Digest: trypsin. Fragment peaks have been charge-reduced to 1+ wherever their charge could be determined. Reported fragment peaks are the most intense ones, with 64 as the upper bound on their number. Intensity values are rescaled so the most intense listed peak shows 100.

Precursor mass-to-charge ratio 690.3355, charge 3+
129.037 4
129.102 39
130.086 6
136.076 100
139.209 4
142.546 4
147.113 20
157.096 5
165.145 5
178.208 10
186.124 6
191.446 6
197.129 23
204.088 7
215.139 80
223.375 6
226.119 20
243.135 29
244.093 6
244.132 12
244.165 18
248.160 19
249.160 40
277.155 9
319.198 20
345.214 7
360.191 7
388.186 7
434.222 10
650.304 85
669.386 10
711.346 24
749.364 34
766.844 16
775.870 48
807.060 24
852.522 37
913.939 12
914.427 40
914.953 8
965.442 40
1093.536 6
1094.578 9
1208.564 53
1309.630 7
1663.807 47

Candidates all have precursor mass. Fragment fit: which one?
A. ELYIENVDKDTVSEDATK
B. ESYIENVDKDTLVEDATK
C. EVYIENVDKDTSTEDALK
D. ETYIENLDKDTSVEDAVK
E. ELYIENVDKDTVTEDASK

Candidate A.

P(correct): 0.99
Explained peaks: 136.076 is imm(Y) | 650.304 is y(6) | 215.139 is a(2) | 1208.564 is y(11) | 775.870 is y(14) 2+ | 1663.807 is y(15) | 965.442 is y(9) | 249.160 is int(LY-CO) | 129.102 is y(1)-H2O | 749.364 is y(7) | 243.135 is b(2) | 711.346 is y(13) 2+ | 147.113 is y(1) | 319.198 is y(3) | 248.160 is y(2) | 913.939 is y(16) 2+ | 244.132 is int(DK) | 434.222 is y(4) | 277.155 is int(LY) | 388.186 is b(3)-H2O | 130.086 is y(1)-NH3 | 1093.536 is y(10) | 244.093 is int(EN)